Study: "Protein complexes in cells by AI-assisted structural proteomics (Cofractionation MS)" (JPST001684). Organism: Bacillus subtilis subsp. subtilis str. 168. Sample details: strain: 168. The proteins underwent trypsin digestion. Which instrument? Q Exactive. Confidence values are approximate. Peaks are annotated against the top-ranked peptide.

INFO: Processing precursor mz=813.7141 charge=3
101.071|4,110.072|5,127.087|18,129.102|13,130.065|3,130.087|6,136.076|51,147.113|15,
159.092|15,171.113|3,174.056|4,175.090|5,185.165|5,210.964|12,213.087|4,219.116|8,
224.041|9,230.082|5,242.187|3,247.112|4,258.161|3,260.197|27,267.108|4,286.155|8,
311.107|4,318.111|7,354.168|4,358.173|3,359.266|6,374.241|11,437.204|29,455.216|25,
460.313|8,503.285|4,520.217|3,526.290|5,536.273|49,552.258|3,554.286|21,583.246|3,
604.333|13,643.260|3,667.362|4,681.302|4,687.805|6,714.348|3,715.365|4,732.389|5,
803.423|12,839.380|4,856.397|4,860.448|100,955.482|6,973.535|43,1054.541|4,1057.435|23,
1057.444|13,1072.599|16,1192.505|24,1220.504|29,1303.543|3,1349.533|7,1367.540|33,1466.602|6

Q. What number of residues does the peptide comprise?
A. It contains 20 residues.

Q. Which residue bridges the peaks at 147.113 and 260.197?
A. Observed 113.084, residue mass 113.084, matched to leucine or isoleucine (L/I).

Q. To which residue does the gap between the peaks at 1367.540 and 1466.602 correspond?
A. Peak-to-peak difference 99.062; matches valine (V), residue mass 99.068.

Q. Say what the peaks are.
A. y1 +K (147.113), y2 +L (260.197), y3 +N (374.241), y4 +E (503.285), y5 +T (604.333), y6 +Q (732.389), y7 +A (803.423), y8 +G (860.448), y9 +I (973.535), y10 +V (1072.599), b2 +VW (286.155), b4 +EH (552.258), b5 +E (681.302), b7 +GT (839.380), b8 +W[Dioxidation] (1057.435), b9 +Y (1220.504), b10 +M[Oxidation] (1367.540), b11 +V (1466.602), y1-H2O (129.102), y1-NH3 (130.087), y2-H2O (242.187), y6-NH3 (715.365), b8-H2O++ (520.217), b10-CH4SO (1303.543), b10-H2O (1349.533), a2 (258.161), a9 (1192.505), int. IG (171.113), int. M[Oxidation]V-CO (219.116), int. M[Oxidation]V (247.112), int. EH (267.108), int. YM[Oxidation] (311.107), int. GAQT (358.173), imm Q (101.071), imm H (110.072), imm Y (136.076), imm W (159.092)

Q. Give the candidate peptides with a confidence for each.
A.
* VWEHEGTW[Dioxidation]YM[Oxidation]VIGAQTENLK | 0.90

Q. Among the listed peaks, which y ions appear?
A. y1, y2, y3, y4, y5, y6, y7, y8, y9 and y10.

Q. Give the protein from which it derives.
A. Sucrose-6-phosphate hydrolase (sacA, P07819), residues 165 to 184.

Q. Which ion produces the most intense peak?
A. The peak at m/z 860.448 is assigned to y8, which represents the last 8 residues (GAQTENLK), charge 1+.